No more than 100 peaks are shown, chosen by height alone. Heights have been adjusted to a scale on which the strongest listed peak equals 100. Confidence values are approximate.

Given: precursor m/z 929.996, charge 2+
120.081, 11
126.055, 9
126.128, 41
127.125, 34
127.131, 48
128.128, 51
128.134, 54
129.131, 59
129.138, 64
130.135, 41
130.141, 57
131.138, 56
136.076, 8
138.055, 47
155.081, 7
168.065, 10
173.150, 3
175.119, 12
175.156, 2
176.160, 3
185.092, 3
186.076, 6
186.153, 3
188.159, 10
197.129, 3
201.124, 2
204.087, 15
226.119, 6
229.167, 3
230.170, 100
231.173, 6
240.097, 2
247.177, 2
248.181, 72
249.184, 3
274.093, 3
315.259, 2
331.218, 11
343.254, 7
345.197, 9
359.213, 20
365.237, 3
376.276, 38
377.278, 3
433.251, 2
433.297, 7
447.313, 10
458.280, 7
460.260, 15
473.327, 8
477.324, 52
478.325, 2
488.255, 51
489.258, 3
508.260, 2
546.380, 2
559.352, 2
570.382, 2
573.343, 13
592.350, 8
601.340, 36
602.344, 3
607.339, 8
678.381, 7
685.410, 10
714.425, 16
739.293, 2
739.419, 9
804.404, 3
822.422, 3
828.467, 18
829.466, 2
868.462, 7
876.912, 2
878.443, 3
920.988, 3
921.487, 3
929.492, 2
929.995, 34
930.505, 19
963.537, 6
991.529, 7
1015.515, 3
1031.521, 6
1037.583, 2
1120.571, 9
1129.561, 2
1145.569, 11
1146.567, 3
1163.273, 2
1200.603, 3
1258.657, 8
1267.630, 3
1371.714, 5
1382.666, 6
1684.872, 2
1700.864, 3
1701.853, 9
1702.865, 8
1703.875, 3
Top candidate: (+229.16)-EEIINYEFDTK(+229.16) 0.99
PTMs: a TMT 6/10/11-plex tag on the N-terminus and a TMT 6/10/11-plex tag on K11; Formula: C79[13C]8H133N15[15N]2O27; Matched intensity: 74%; Cleavages seen: 10 of 10; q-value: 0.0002; Source protein: Signal peptide peptidase (HM13, Q8TCT9); Residues: 151-161; Precursor neutral mass: 1857.977 Da; Residues the ladder does not order: none
Ion assignments: 120.081 is imm. F; 126.128 is reporter ion; 127.125 is reporter ion; 127.131 is reporter ion; 128.128 is reporter ion; 128.134 is reporter ion; 129.131 is reporter ion; 129.138 is reporter ion; 130.135 is reporter ion; 130.141 is reporter ion; 131.138 is reporter ion; 136.076 is imm. Y; 230.170 is cleaved tag; 231.173 is cleaved tag 13C; 331.218 is a1; 359.213 is b1; 376.276 is y1; 377.278 is y1 13C; 460.260 is a2; 477.324 is y2; 478.325 is y2 13C; 488.255 is b2; 489.258 is b2 13C; 573.343 is a3; 592.350 is y3; 601.340 is b3; 602.344 is b3 13C; 714.425 is b4; 739.419 is y4; 828.467 is b5; 829.466 is b5 13C; 868.462 is y5; 920.988 is parent-H2O(2+); 921.487 is parent-H2O(2+) 13C; 929.995 is parent(2+); 930.505 is parent(2+) 13C; 963.537 is a6; 991.529 is b6; 1031.521 is y6; 1120.571 is b7; 1145.569 is y7; 1146.567 is y7 13C; 1258.657 is y8; 1267.630 is b8; 1382.666 is b9

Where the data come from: The sample was taken from Homo sapiens. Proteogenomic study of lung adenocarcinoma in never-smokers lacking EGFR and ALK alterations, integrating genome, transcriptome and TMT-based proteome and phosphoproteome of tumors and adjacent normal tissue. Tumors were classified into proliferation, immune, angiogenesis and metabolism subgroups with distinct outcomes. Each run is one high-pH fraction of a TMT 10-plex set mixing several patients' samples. Recorded for this sample: material: lung tissue; clinical group: never-smoker lung adenocarcinoma without EGFR or ALK alteration; extract: tryptic peptides, high-pH reversed-phase fraction, global proteome; fraction: 1. Cleavage enzyme: trypsin. Note that the data were acquired on Q Exactive with HCD fragmentation.